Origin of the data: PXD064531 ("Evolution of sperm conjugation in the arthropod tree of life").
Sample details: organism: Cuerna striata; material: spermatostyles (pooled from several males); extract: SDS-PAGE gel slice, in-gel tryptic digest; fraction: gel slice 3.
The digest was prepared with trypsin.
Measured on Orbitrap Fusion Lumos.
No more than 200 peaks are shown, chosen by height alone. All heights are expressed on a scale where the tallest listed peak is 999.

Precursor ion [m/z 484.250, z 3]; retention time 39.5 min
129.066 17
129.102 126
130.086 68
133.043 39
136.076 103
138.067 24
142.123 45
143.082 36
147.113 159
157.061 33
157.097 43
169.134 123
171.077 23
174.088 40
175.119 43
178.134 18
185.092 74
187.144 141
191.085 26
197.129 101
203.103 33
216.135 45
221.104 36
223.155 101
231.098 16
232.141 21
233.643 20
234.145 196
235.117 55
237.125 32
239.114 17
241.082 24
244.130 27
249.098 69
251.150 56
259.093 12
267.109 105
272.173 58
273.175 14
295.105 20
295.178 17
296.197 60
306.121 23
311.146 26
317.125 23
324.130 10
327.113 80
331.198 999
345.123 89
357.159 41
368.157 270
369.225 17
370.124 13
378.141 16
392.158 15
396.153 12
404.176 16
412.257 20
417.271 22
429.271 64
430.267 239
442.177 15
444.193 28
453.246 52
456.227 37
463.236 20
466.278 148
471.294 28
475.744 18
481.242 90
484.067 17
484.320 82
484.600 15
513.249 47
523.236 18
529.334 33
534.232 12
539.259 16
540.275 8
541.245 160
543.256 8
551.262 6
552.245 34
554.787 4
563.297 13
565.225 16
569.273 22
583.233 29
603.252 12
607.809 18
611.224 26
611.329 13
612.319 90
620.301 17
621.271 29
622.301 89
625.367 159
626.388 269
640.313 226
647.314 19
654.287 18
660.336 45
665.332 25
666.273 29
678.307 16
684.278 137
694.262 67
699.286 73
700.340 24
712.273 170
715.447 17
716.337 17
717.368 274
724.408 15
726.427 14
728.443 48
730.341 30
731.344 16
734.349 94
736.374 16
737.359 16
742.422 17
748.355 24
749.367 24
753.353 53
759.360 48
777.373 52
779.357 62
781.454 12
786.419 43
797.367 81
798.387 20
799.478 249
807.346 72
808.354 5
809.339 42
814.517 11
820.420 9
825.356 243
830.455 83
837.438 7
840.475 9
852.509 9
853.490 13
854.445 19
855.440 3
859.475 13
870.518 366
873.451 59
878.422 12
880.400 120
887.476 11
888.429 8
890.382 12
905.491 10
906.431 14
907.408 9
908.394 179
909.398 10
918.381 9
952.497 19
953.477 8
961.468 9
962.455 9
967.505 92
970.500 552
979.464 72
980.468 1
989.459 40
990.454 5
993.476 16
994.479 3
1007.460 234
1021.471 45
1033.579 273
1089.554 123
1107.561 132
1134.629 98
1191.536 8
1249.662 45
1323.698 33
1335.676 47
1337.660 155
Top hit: ITEHPSC(+57.02)PVVPSK
How sure: almost certain, 99%
Runners-up: -
Formula: C63H103N17O20S; Intensity explained: 46%; Bond coverage: 11 of 12; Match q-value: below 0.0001; Protein: Phosphatidylcholine transfer protein (g.27049, A0A1B6F373); Measured neutral mass: 1449.728 Da
Annotated peaks: 147.113 (y1) | 234.145 (y2) | 331.198 (y3) | 430.267 (y4) | 529.334 (y5) | 626.388 (y6) | 786.419 (y7) | 873.451 (y8) | 970.500 (y9) | 1107.561 (y10) | 1337.660 (y12) | 481.242 (b4) | 665.332 (b6) | 825.356 (b7) | 1021.471 (b9) | 129.102 (y1-H2O) | 130.086 (y1-NH3) | 216.135 (y2-H2O) | 157.097 (y3-H2O^2+) | 412.257 (y4-H2O) | 952.497 (y9-H2O) | 953.477 (y9-NH3) | 1089.554 (y10-H2O) | 197.129 (b2-H2O) | 647.314 (b6-H2O) | 807.346 (b7-H2O) | 404.176 (b7-H2O^2+) | 187.144 (a2) | 453.246 (a4) | 797.367 (a7) | 296.197 (internal-PVV) | 327.113 (internal-PSC(+57.02)-H2O) | 345.123 (internal-PSC(+57.02)) | 357.159 (internal-C(+57.02)PV) | 368.157 (internal-TEH) | 442.177 (internal-PSC(+57.02)P) | 444.193 (internal-SC(+57.02)PV) | 456.227 (internal-C(+57.02)PVV) | 541.245 (internal-PSC(+57.02)PV) | 640.313 (internal-PSC(+57.02)PVV) | 133.043 (imm. C(cam)) | 808.354 (b7-H2O 13C)